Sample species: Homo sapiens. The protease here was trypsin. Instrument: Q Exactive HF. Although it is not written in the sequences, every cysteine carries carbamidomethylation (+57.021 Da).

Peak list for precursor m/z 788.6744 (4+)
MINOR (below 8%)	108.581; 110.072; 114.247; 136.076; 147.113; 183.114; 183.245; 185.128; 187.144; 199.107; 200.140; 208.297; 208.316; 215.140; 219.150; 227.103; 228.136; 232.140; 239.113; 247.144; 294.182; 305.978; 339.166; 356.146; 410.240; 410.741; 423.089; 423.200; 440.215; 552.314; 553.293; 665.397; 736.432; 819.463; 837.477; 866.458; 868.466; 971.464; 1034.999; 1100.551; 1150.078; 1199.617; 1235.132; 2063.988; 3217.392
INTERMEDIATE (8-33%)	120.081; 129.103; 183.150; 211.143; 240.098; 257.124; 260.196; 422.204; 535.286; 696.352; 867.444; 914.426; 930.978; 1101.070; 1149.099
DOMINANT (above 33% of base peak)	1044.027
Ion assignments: 147.11 is y1 +K; 260.20 is y2 +I; 866.46 is y14^2; 930.98 is y15^2 +E; 1044.03 is y17^2 +PE; 696.35 is y17^3; 1149.10 is y19^2 +PL; 1199.62 is y20^2 +T; 1235.13 is y21^2 +A; 257.12 is b2 +QQ; 129.10 is y1-18; 239.11 is b2-18; 240.10 is b2-17; 339.17 is b3-17; 440.22 is b4-17; 552.31 is b5-18; 553.29 is b5-17; 665.40 is b6-18; 736.43 is b7-18; 837.48 is b8-18; 183.15 is int. PL-28; 185.13 is int. LA; 187.14 is int. TI-28; 199.11 is int. TP; 200.14 is int. QV-28; 211.14 is int. PL; 215.14 is int. TI; 227.10 is int. PE; 228.14 is int. QV; 356.15 is int. PEE
Peptide call: QQVTILATPLPEESMKQELQNLRDEIK
Confidence in the match: 0.90
Mods: none; Elemental formula: C136H231N37O46S; Error: +2.9 ppm; Cleavages seen: 9 of 26; Protein: Syntaxin-4 (STX4, Q12846); Location: 65-91; Species: Homo sapiens